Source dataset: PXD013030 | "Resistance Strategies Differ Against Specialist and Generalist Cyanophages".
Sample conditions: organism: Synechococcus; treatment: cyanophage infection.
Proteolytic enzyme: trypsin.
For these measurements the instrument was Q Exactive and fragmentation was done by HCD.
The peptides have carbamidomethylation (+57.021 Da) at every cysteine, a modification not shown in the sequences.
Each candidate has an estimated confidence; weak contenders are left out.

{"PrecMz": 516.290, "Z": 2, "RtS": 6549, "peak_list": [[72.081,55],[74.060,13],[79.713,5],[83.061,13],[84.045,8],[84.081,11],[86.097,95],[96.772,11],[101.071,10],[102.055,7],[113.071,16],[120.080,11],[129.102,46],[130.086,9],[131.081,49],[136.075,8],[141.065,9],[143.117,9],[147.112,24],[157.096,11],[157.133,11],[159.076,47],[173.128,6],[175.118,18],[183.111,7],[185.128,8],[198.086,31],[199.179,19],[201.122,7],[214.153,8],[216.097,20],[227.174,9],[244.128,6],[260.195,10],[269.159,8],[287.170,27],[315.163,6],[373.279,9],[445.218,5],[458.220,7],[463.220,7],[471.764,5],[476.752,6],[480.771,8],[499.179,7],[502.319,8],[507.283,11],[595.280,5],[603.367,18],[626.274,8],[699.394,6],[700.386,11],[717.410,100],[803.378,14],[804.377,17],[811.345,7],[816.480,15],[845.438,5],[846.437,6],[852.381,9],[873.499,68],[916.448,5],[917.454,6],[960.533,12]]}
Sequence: ASGVNTELLK
Certainty: 99%
Modifications: none; Observed mass: 1030.565 Da; Order taken from the database: none
Peak identities: 72.081 Imm-V, 74.060 Imm-T, 84.045 Imm-E-18, 84.081 Imm-K-17, 86.097 Imm-L/I, 102.055 Imm-E, 129.102 y1-18, 130.086 y1-17, 131.081 a2, 141.065 b2-18, 147.112 y1, 157.096 int. GV, 159.076 b2, 198.086 b3-18, 199.179 int. LL-28, 216.097 b3, 227.174 int. LL, 244.128 int. SGV, 260.195 y2, 287.170 a4, 315.163 b4, 373.279 y3, 458.220 int. NTEL, 471.764 y9-18^2+, 480.771 y9^2+, 502.319 y4, 507.283 precursor-18^2+, 603.367 y5, 699.394 y6-18, 700.386 y6-17, 717.410 y6, 816.480 y7, 873.499 y8, 960.533 y9